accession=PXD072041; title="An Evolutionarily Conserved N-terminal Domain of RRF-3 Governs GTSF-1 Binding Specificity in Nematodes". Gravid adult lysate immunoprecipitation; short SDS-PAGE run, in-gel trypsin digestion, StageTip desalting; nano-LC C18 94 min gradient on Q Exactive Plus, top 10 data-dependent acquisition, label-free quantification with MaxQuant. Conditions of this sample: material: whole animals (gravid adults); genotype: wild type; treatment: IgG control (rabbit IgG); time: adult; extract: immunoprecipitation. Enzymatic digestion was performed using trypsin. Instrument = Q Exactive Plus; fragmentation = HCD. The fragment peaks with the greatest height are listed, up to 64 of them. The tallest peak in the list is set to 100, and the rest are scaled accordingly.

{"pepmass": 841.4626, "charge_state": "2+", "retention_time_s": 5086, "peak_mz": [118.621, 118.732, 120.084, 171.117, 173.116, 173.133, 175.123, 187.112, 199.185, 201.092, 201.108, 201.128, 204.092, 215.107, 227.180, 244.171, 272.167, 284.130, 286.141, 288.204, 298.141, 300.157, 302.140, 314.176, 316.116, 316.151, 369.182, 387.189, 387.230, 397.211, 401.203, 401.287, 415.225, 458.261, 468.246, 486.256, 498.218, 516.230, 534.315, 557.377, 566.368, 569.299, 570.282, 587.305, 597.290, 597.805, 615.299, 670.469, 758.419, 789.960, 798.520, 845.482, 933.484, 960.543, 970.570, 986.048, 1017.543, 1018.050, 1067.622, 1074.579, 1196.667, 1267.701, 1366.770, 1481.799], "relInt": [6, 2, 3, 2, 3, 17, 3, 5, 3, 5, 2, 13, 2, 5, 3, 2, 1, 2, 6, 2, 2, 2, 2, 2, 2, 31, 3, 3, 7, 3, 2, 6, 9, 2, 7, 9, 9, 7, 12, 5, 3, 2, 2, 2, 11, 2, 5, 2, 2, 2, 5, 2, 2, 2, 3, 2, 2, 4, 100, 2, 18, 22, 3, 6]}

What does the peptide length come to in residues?
Its length is 16 residues.

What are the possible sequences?
TVDVAEPGDQLGVLLR
Chance of being right: 99%
Other contenders: none

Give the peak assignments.
m/z 286.141: int. DVA
m/z 288.204: y2
m/z 298.141: b3-18
m/z 300.157: int. VAE
m/z 316.151: b3
m/z 397.211: b4-18
m/z 401.287: y3
m/z 458.261: a5
m/z 468.246: b5-18
m/z 486.256: b5
m/z 534.315: y10(2+)
m/z 557.377: y5
m/z 587.305: a6
m/z 597.290: b6-18
m/z 615.299: b6
m/z 798.520: y7
m/z 970.570: y9
m/z 1067.622: y10
m/z 1196.667: y11
m/z 1267.701: y12
m/z 1366.770: y13
m/z 1481.799: y14

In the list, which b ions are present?
b3, b5 and b6.